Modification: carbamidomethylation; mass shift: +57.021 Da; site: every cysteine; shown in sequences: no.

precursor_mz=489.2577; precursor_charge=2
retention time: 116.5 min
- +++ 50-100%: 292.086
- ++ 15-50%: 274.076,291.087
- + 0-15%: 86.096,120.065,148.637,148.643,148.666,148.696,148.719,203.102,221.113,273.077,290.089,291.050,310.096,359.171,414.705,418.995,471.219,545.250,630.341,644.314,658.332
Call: IPNFWVTT - 0.80; else another sequence or form - 0.20
Marked peaks: 120.065 -> y1, 221.113 -> y2, 658.332 -> b5, 203.102 -> y2-H2O, 630.341 -> a5, 86.096 -> imm L/I

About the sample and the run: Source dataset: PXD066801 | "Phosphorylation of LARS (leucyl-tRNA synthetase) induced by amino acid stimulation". The sample originates from Homo sapiens. The sample: strain: HEK293T; material: cells; genotype: overexpression of FLAG-tagged LARS; extract: anti-FLAG affinity purification, in-gel digest of LARS band. Digestion enzyme: trypsin. Tandem mass spectra were obtained on Orbitrap Eclipse.